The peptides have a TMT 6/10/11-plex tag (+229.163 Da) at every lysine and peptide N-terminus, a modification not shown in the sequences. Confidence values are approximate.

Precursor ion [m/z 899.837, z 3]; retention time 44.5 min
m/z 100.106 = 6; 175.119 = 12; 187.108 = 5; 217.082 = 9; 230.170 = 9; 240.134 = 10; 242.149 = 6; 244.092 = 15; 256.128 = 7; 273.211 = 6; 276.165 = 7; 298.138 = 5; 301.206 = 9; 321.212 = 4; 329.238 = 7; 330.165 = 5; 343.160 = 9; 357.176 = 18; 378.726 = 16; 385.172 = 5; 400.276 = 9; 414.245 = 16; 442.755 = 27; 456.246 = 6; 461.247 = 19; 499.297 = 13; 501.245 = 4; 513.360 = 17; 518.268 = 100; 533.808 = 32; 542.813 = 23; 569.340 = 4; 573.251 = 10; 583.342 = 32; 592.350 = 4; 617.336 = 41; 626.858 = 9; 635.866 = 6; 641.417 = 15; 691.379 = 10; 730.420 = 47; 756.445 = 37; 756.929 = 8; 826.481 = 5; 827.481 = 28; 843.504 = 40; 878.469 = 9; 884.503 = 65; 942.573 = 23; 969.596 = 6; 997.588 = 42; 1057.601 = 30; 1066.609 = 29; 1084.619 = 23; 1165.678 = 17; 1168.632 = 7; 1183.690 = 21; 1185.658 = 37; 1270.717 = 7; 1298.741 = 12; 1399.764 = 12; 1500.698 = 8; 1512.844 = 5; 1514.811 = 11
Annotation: 175.119 y1, 276.165 y2, 461.247 y4, 518.268 y5, 617.336 y6, 730.420 y7, 843.504 y8, 942.573 y9, 1057.601 y10, 1185.658 y11, 1298.741 y12, 1514.811 y14, 329.238 b1, 400.276 b2, 513.360 b3, 641.417 b4, 756.445 b5, 827.481 b6, 884.503 b7, 997.588 b8, 1084.619 b9, 1183.690 b10, 1270.717 b11, 1399.764 b12, 1512.844 b13, 501.245 y5-NH3, 826.481 y8-NH3, 1168.632 y11-NH3, 1066.609 b9-H2O, 1165.678 b10-H2O, 969.596 a8, 187.108 internal SV, 217.082 internal SE, 242.149 internal LQ, 244.092 internal QD, 330.165 internal SEI, 343.160 internal QDV, 357.176 internal LQD, 456.246 internal IQDV, 230.170 tag ion
Putative IDs: {"VALQDAGLSVSEIQDVILVGGQTR": "90%"}
Modified residues: only the fixed ones | Chemical formula: C114[13C]4H202N31[15N]O39 | Intensity explained: 75% | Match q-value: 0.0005 | Order not shown by the fragments: G21-Q22

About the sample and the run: For digestion, trypsin was used. The fragmentation method was HCD.